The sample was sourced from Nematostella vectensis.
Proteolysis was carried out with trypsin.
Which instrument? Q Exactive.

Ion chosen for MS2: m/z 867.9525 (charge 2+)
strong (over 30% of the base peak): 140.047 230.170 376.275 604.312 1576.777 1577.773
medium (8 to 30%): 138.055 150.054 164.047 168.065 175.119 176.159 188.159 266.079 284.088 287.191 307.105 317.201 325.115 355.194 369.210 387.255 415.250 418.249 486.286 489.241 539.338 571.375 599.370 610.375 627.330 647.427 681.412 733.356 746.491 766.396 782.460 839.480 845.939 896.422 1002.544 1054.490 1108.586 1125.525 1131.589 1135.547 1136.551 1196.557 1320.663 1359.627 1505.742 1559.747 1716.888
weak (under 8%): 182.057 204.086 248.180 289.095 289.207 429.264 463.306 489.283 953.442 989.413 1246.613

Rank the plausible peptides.
(tmt)-STADEYGTAAYK(tmt) 0.99

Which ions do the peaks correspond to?
230.170: cleaved tag, 289.207: a1+, 317.201: b1+, 376.275: y1+, 418.249: b2+, 489.283: b3+, 539.338: y2+, 604.312: b4+, 610.375: y3+, 681.412: y4+, 733.356: b5+, 782.460: y5+, 839.480: y6+, 896.422: b6+, 953.442: b7+, 1002.544: y7+, 1054.490: b8+, 1125.525: b9+, 1131.589: y8+, 1196.557: b10+, 1246.613: y9+, 1359.627: b11+

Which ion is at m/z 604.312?
The peak at m/z 604.312 belongs to b4+, i.e. the first 4 residues (STAD), charge 1+.

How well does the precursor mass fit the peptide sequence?
Against the calculated m/z of 867.9512, the error is +1.5 ppm.

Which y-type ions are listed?
y1, y2, y3, y4, y5, y6, y7, y8 and y9.

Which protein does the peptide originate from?
Gelsolin-like domain-containing protein (NEMVEDRAFT_v1g243391, A7S7K4), residues 99 to 110.